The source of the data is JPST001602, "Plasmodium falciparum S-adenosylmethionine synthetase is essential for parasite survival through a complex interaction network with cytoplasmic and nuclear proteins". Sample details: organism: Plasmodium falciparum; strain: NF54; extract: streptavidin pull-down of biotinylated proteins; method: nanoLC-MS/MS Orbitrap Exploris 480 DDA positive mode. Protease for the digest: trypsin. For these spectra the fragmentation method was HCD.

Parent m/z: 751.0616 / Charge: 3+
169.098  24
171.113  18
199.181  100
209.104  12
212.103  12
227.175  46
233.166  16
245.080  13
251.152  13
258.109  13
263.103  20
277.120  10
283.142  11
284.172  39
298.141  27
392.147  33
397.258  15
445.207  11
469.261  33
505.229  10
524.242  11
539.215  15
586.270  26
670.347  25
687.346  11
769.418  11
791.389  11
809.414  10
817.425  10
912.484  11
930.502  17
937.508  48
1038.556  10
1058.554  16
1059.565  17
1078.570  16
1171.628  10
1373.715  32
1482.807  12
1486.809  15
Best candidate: ILFDEFIDSLQEQYLIHK - very high
Theoretical neutral mass: 2250.1572 Da; Measured neutral mass: 2250.163 Da; Residues the ladder does not order: F3-E5, D8-S9, E12-L15, H17-K18
Marked peaks:
199.181,a2
227.175,b2
284.172,y2
392.147,int FDE
397.258,y3
505.229,int LFDE
539.215,int FDEF
687.346,y11++
817.425,y13++
912.484,y7-H2O
930.502,y7
1058.554,y8
1059.565,y8 isotope
1171.628,y9
1373.715,y11
1486.809,y12